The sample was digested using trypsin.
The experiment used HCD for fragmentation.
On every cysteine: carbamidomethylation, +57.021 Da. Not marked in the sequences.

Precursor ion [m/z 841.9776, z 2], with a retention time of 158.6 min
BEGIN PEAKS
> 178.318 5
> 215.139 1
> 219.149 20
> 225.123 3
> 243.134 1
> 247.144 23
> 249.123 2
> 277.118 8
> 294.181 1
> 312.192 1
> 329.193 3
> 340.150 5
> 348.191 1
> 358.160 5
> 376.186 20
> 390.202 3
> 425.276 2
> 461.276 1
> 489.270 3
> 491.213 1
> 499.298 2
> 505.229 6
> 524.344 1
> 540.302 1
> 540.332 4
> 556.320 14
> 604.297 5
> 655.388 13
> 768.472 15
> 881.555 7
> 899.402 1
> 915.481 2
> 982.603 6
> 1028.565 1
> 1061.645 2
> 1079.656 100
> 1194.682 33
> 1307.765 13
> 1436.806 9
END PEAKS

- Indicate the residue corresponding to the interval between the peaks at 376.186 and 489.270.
  The gap comes to 113.084. The residue that fits is leucine or isoleucine (L/I), residue mass 113.084.

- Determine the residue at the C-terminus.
  R (arginine).

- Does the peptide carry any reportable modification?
  None to report.

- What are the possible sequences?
  VFELDPTLLVGGLGPR - secure, 99%

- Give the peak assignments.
  215.139	internal-TL
219.149	a2
225.123	internal-EL-H2O
243.134	internal-EL
247.144	b2
249.123	internal-FE-CO
277.118	internal-FE
294.181	internal-PTL-H2O
312.192	internal-PTL
329.193	y3
340.150	internal-ELD-H2O
348.191	a3
358.160	internal-ELD
376.186	b3
390.202	internal-FEL
425.276	internal-PTLL
461.276	a4
489.270	b4
499.298	y5
505.229	internal-FELD
524.344	internal-PTLLV
540.332	y11 2+
556.320	y6
604.297	b5
655.388	y7
768.472	y8
881.555	y9
915.481	b8
982.603	y10
1028.565	b9
1061.645	y11-H2O
1079.656	y11
1194.682	y12
1307.765	y13
1436.806	y14